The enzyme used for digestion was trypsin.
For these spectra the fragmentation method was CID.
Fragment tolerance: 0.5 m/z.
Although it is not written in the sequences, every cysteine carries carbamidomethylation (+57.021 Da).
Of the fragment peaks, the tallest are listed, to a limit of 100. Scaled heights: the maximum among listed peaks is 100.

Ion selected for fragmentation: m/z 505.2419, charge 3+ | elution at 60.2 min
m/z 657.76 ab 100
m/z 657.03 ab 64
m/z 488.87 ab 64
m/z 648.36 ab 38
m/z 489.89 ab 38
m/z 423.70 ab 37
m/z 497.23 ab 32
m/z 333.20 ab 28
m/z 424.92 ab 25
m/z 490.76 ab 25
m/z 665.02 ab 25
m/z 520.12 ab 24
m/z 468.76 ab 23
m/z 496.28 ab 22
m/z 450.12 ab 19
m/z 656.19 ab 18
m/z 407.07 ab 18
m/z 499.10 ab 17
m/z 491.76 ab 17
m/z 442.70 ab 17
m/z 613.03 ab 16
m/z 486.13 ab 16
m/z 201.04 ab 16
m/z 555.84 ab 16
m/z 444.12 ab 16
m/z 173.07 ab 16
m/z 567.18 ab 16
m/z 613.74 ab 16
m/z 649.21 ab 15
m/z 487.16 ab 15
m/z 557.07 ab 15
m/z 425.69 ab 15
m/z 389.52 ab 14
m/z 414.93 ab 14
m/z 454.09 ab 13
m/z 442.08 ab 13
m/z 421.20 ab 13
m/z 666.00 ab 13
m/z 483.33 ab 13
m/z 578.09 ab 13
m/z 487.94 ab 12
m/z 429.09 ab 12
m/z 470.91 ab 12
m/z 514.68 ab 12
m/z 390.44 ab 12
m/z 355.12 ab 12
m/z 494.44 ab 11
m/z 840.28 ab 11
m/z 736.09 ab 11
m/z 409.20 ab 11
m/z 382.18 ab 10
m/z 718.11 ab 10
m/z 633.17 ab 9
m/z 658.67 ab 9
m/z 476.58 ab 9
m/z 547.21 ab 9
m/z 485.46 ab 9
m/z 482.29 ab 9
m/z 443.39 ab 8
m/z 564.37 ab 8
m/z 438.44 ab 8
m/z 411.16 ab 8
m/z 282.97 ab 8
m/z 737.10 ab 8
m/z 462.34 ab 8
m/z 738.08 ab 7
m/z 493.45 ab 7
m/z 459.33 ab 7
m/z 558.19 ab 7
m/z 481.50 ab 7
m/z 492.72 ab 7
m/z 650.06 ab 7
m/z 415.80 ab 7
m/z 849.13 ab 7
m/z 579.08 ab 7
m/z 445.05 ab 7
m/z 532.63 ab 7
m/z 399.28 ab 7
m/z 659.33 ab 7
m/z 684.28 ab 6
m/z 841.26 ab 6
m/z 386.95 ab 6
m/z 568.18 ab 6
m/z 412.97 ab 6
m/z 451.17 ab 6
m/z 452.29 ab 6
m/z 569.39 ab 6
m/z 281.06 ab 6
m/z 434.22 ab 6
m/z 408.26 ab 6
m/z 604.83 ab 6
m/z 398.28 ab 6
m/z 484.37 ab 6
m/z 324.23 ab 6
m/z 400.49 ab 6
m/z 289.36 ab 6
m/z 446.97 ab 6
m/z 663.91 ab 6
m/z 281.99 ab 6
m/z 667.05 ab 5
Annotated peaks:
657.76	y10²⁺
665.02	y5
468.76	b8²⁺
450.12	y3
613.03	b10²⁺
486.13	b4
201.04	b2
173.07	a2
389.52	y6²⁺
666.00	y5 iso1
578.09	y4
514.68	y8²⁺
564.37	y9²⁺
451.17	y3 iso1
Shortlist:
1. SIWVSYLSQCDR (prob. 99%)
Modified residues: only the fixed ones
Molecular formula: C66H100N18O21S
Calculated monoisotopic mass: 1512.7031 Da
Mass error: +0.5 ppm
Bond coverage: 8 of 11
Observed mass: 1512.704 Da